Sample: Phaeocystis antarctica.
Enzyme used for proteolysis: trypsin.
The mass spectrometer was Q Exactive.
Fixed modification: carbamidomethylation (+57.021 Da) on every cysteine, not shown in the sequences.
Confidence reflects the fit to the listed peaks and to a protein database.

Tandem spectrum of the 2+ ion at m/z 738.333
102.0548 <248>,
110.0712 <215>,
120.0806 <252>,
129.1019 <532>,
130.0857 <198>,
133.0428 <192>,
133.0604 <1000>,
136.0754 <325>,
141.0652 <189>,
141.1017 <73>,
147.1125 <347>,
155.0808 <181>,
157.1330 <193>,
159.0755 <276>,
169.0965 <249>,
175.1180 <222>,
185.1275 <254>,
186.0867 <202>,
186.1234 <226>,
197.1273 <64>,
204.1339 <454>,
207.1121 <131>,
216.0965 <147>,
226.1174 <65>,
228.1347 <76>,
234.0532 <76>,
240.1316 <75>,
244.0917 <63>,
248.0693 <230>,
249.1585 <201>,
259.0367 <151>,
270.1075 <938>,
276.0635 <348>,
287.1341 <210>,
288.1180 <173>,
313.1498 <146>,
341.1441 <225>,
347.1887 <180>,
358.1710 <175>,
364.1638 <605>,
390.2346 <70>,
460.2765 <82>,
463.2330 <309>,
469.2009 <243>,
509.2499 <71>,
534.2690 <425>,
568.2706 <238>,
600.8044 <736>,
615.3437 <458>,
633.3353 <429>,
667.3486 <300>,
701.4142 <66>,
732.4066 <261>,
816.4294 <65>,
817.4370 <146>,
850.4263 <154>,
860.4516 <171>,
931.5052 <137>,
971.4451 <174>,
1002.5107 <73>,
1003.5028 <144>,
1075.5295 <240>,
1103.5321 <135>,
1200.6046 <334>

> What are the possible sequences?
{"DCPGDAQVVAVCGK": "99%"}

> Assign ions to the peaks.
y1 at 147.1125, y2 at 204.1339, y3 at 364.1638, y4 at 463.2330, y5 at 534.2690, y6 at 633.3353, y7 at 732.4066, y9 at 931.5052, y12 at 1200.6046, y12^2 at 600.8044, b2 at 276.0635, y1-18 at 129.1019, y1-17 at 130.0857, y2-18 at 186.1234, a2 at 248.0693, int GDA at 244.0917, int PGD at 270.1075, int PGDA at 341.1441, int PGDAQ at 469.2009, int PGDAQV at 568.2706, immonium C(cam) at 133.0428

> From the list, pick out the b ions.
b2.

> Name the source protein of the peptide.
monogalactosyldiacylglycerol synthase (PANT1444_LOCUS1247, A0A7S0HC90), residues 131 to 144.

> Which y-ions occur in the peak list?
y1, y2, y3, y4, y5, y6, y7, y9 and y12.

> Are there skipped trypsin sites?
Missed cleavages: none.